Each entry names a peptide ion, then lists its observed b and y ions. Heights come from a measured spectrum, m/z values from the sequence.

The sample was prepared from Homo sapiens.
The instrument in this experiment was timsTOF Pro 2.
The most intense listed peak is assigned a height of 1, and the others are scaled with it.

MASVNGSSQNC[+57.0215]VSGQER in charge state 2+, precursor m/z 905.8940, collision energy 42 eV
576.274; 1.00 = y5
304.162; 0.80 = y2
1164.506; 0.75 = y10
560.250; 0.62 = b6
1077.474; 0.59 = y9
647.282; 0.54 = b7
503.228; 0.53 = b5
835.373; 0.53 = y7
489.242; 0.48 = y4
949.416; 0.37 = y8
675.342; 0.25 = y6

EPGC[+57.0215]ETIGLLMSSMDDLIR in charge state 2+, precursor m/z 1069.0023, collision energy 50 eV
516.314; 1.00 = y4
631.341; 0.91 = y5
573.197; 0.81 = b5
957.435; 0.81 = b9
674.245; 0.70 = b6
849.413; 0.65 = y7
1350.676; 0.64 = y12
787.329; 0.60 = b7
936.445; 0.54 = y8
1070.519; 0.53 = b10
1067.486; 0.43 = y9
1180.570; 0.43 = y10
762.381; 0.34 = y6
288.203; 0.24 = y2
1293.654; 0.17 = y11

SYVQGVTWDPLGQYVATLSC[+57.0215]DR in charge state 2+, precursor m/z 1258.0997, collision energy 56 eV
751.340; 1.00 = y6
350.171; 0.92 = b3
535.251; 0.75 = b5
634.320; 0.74 = b6
1246.610; 0.73 = b11
822.377; 0.54 = y7
537.209; 0.50 = y4
650.293; 0.47 = y5
735.367; 0.43 = b7
1212.568; 0.41 = y10
1036.473; 0.39 = b9
1594.754; 0.30 = y14
921.446; 0.19 = y8
921.446; 0.17 = b8
1269.589; 0.16 = y11
1479.726; 0.16 = y13

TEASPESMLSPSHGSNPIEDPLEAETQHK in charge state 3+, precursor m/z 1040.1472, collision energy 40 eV
526.772; 1.00 = y9²⁺
1087.011; 0.81 = y20²⁺
1365.637; 0.63 = y25²⁺
806.849; 0.60 = b16²⁺
946.419; 0.60 = b9
753.875; 0.55 = y13²⁺
833.335; 0.55 = b8
1033.952; 0.52 = b20²⁺
1052.537; 0.45 = y9
1167.564; 0.39 = y10
389.167; 0.38 = b4
642.321; 0.36 = y5
412.230; 0.34 = y3
1296.607; 0.34 = y11
513.278; 0.31 = y4
713.358; 0.31 = y6
842.400; 0.05 = y7